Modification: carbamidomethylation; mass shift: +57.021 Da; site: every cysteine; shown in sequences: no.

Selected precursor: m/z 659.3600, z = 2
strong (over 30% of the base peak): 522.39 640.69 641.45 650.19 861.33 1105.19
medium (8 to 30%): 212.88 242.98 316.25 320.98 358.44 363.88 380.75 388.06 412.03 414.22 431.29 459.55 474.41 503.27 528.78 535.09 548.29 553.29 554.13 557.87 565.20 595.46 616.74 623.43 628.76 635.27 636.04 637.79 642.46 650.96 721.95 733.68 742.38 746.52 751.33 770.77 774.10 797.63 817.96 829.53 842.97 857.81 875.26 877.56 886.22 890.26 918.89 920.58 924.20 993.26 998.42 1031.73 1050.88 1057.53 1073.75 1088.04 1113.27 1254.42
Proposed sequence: VILMSAEDNVVK 80%
Measured neutral mass: 1316.705 Da
Fragment assignments: y7 at 774.10, y8 at 861.33, y8++ at 431.29, y10 at 1105.19, y10++ at 553.29, b2 at 212.88, parent-H2O++ at 650.19

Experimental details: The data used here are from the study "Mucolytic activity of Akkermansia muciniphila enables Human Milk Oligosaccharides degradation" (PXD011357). Taxon: Akkermansia muciniphila ATCC BAA-835. Recorded for this sample: strain: Muc T (ATCC BAA-835); material: cells; genotype: wild type; medium: basal medium with 0.5% purified mucin; time: 15 h. Proteins were subjected to digestion with trypsin. Instrument = LTQ Orbitrap; fragmentation = CID. Fragment tolerance: 0.5 m/z.